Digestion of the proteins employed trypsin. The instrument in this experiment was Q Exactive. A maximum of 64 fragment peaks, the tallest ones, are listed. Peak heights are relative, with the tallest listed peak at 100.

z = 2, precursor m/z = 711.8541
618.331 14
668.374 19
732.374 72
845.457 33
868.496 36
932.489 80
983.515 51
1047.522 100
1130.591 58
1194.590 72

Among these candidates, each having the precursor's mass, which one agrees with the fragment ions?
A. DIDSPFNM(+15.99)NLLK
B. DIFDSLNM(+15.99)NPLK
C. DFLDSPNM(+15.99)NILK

B, peptide DIFDSLNM(+15.99)NPLK.

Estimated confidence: very strong, 99%
Annotated peaks: 618.331 y_5, 732.374 y_6, 845.457 y_7, 932.489 y_8, 1047.522 y_9, 1194.590 y_10, 668.374 y_6-CH4SO, 868.496 y_8-CH4SO, 983.515 y_9-CH4SO, 1130.591 y_10-CH4SO